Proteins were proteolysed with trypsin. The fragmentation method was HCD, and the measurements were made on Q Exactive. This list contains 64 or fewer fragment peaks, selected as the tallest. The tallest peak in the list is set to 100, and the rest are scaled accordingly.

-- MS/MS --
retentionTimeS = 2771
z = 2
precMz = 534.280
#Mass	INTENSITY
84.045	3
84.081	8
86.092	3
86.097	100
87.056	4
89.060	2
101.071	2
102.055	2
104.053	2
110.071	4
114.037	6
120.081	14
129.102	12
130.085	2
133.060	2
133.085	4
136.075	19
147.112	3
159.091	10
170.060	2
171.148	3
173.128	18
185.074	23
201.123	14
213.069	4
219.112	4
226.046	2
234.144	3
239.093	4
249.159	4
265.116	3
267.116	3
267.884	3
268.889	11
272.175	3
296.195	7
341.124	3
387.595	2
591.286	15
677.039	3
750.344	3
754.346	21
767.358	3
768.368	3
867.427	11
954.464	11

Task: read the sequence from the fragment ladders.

A precursor at m/z 534.280 with charge 2+ means a neutral mass of 1066.545 Da.

Beginning at water plus a proton (19.018), read the y ions from the C-terminus:
y1 147.112: +128.094 = K
y2 234.144: +87.032 = S
y? 591.286: +357.142 = an open gap
y? 754.346: +163.060 = Y
y? 867.427: +113.081 = L/I
y? 954.464: +87.037 = S
Last y ion to whole peptide (MH+): 113.09 = L/I

So far the sequence reads LSLY[357.142]SK, with masses in place of the unread parts. Each L may be isoleucine.

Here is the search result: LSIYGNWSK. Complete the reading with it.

GNW accounts for the 357.142 gap (calc. 357.144).
The peptide's calculated mass is 1066.545 Da.

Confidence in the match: almost certain
Annotated peaks:
ion	m/z
immonium K-NH3	84.081
immonium L/I	86.097
immonium N	87.056
y1-H2O	129.102
y1-NH3	130.085
immonium Y	136.075
y1	147.112
immonium W	159.091
a2	173.128
b2	201.123
y2	234.144
b3-H2O	296.195
y5	591.286
y6	754.346
y7	867.427
y8	954.464